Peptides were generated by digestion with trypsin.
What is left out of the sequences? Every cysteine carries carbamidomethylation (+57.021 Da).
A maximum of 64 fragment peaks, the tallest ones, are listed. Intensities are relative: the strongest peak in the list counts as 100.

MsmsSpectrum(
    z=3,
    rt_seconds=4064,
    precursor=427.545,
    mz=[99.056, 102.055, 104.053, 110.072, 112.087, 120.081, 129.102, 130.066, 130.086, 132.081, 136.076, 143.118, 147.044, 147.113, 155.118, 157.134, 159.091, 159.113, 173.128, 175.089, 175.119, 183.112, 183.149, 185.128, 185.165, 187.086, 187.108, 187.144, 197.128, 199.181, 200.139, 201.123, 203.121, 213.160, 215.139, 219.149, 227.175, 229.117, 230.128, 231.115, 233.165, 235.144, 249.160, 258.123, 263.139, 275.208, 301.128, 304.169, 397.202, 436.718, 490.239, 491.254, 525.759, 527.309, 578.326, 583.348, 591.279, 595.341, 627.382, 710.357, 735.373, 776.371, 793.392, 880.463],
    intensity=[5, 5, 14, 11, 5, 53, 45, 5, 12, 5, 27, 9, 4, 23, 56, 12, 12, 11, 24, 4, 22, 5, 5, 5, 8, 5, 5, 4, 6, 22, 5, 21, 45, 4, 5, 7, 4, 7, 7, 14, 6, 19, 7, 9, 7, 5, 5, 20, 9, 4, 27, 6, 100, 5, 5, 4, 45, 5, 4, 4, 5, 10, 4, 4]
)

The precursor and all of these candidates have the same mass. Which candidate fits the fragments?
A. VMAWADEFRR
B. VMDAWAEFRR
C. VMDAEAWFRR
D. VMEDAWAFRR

Select A (VMAWADEFRR). How many b and y ions does each candidate match? 8 for A, 5 for B, 4 for C and 4 for D.

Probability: 0.99
Matched peaks:
y1: 175.119
y4++: 304.169
y6: 793.392
y6++: 397.202
y7++: 490.239
y8++: 525.759
y9++: 591.279
b2: 231.115
y6-NH3: 776.371
a2: 203.121
internal AW-CO: 230.128
internal AW: 258.123
immonium E: 102.055
immonium M: 104.053
immonium R-NH3: 112.087
immonium F: 120.081
immonium W: 159.091